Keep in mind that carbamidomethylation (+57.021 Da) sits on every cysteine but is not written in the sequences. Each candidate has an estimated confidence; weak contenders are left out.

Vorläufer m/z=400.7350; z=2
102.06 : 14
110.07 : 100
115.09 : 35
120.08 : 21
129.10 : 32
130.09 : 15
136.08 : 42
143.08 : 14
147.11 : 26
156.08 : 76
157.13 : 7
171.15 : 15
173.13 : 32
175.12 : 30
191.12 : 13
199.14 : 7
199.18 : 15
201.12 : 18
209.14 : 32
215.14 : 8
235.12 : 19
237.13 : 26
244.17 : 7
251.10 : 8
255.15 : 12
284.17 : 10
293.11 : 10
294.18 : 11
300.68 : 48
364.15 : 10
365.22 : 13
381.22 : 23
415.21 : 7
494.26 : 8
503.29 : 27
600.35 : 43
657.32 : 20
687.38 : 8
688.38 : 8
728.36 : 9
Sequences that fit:
#1 LSPEARK, 50%
#2 LSPSQLR, 15%
Different peptides fit this precursor.
Labelled peaks (top candidate): 147.11 is y1, 503.29 is y4, 600.35 is y5, 300.68 is y5^2+, 687.38 is y6, 201.12 is b2, 129.10 is y1-H2O, 130.09 is y1-NH3, 173.13 is a2, 102.06 is immonium E

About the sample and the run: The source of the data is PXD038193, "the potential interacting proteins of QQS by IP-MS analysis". The analysed material came from Arabidopsis thaliana. Sample conditions: material: anthers; time: flower stage 12-15; genotype: QQS overexpression (35S:QQS-Flag); extract: anti-FLAG immunoprecipitation. Proteins were subjected to digestion with trypsin. Precursors were fragmented using HCD; instrument: LTQ.